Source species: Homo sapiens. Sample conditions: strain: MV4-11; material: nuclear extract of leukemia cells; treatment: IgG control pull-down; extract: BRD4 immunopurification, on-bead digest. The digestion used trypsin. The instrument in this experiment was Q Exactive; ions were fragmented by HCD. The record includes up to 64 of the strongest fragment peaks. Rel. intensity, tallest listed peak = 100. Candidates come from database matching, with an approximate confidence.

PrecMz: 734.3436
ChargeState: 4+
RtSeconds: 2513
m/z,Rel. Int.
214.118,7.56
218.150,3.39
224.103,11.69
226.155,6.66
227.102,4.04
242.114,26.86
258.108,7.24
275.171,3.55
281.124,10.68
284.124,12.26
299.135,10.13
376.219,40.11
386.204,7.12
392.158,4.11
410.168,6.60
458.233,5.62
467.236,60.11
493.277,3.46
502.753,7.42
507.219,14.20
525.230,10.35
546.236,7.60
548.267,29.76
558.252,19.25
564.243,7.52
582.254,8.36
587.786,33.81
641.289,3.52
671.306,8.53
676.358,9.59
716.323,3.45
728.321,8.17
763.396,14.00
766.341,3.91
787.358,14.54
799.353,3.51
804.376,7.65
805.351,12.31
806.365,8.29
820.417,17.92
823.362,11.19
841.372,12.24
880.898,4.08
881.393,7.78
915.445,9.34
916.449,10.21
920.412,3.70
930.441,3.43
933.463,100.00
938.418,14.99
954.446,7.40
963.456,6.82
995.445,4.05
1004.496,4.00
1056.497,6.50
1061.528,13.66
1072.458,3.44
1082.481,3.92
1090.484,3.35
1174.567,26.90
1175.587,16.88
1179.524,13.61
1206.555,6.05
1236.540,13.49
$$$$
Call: GPSGPQGP[+15.9949]GGPP[+15.9949]GP[+15.9949]KGNSGEP[+15.9949]GAP[+15.9949]GSKGDTGAK (25%) / GPSGPQGP[+15.9949]GGP[+15.9949]P[+15.9949]GPKGNSGEP[+15.9949]GAP[+15.9949]GSKGDTGAK (5%)
Too few site-determining ions to place the modification firmly.
Measured neutral mass: 2933.345 Da
Labelled peaks under the best match:
ion	m/z
y(2)	218.150
y(3)	275.171
y(4)	376.219
y(6)	548.267
y(7)	676.358
y(8)	763.396
y(9)	820.417
y(10)	933.463
y(10)²⁺	467.236
y(11)	1004.496
y(11)²⁺	502.753
y(12)	1061.528
y(13)	1174.567
y(13)²⁺	587.786
y(20)²⁺	930.441
y(27)³⁺	804.376
b(3)	242.114
b(4)	299.135
b(20)²⁺	880.898
y(10)-H2O	915.445
y(10)-NH3	916.449
y(10)-H2O²⁺	458.233
b(3)-H2O	224.103
b(4)-H2O	281.124
b(6)-NH3	507.219
b(7)-NH3	564.243
a(3)	214.118
internal P[+15.9949]GS	258.108
internal P[+15.9949]GP[+15.9949]	284.124
internal P[+15.9949]GSK	386.204
internal P[+15.9949]GSKGD	558.252
b(20)²⁺ 13C	881.393